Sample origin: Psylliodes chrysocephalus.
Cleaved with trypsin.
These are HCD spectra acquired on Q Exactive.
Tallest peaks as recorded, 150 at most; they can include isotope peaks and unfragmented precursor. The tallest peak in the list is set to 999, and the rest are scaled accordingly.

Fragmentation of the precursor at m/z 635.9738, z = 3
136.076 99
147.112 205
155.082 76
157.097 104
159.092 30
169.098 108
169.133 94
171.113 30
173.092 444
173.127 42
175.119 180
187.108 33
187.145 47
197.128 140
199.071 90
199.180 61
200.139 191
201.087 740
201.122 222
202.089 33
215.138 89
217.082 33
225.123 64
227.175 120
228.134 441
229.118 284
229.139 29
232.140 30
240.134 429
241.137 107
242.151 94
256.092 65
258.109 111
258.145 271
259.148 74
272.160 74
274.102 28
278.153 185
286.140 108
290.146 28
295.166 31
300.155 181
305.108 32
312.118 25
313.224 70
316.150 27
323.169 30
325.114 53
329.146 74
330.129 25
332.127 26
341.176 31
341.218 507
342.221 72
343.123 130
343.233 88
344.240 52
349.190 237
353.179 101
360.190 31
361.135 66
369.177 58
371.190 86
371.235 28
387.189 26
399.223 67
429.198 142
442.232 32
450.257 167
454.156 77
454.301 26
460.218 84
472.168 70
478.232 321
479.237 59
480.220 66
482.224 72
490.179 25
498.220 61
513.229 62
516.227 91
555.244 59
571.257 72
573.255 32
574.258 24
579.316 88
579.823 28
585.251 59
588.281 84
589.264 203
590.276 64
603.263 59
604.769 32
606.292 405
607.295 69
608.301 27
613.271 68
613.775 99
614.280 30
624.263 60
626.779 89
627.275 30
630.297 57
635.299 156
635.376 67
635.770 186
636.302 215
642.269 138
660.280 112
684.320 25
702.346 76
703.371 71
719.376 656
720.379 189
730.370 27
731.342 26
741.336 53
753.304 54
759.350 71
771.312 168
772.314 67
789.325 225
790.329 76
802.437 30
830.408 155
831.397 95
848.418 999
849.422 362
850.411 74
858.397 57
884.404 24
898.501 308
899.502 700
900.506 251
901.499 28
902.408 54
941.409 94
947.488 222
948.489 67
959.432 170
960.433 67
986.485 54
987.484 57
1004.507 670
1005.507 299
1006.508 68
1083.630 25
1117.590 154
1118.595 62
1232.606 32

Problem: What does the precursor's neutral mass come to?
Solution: 1904.900 Da, which is the difference m/z − 1.00728 multiplied by 3.

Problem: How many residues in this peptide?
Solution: The peptide is 18 residues long.

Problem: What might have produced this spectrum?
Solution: AEVESGSELGVELQEAMK (99%)

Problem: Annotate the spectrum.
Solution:
y7 848.42
b2 201.09
y9 1004.51
y6 719.38
a2 173.09
y5 606.29
y7 M+1 849.42
y4 478.23
y9 M+1 1005.51
int. EV 229.12
y3 349.19
b8 789.33
int. EV-CO 201.12
y8 947.49
y1 147.11
y5-NH3 589.26
y6 M+1 720.38
y2 278.15
b3 300.16
b10 959.43
b8-H2O 771.31
y7-H2O 830.41
y10 1117.59
b4 429.20
b7-H2O 642.27
b7 660.28
int. QE 258.11
int. GVE 286.14
int. GV 157.10
int. ELQ-H2O 353.18
y7-NH3 831.40
int. LQ 242.15
b5 516.23
int. ES-H2O 199.07
int. ELQ 371.19
y4-H2O 460.22
y5-H2O 588.28
y6-NH3 702.35
b8 M+1 790.33
a3 272.16
int. QEA 329.15
y5 M+1 607.30
y9 M+2 1006.51
int. ELGV 399.22
b10 M+1 960.43
b8-H2O M+1 772.31
y8 M+1 948.49
int. ESGS 361.14
int. ESG-H2O 256.09
y10 M+1 1118.60
b5-H2O 498.22
y4 M+1 479.24
b6-H2O 555.24
y9-NH3 987.48
precursor-NH3^3 630.30
b9 902.41
int. ES 217.08
b2 M+1 202.09
int. LQEA 442.23
b6 573.26
y6^2 360.19
int. LG 171.11
int. ESG 274.10
y5 M+2 608.30
int. VES 316.15
int. GSEL 387.19
int. EAM 332.13
b6 M+1 574.26
b9-H2O 884.40

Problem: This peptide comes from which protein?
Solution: Adenylate kinase (PSYICH_LOCUS9274, A0A9P0GFB1), residues 171 to 188.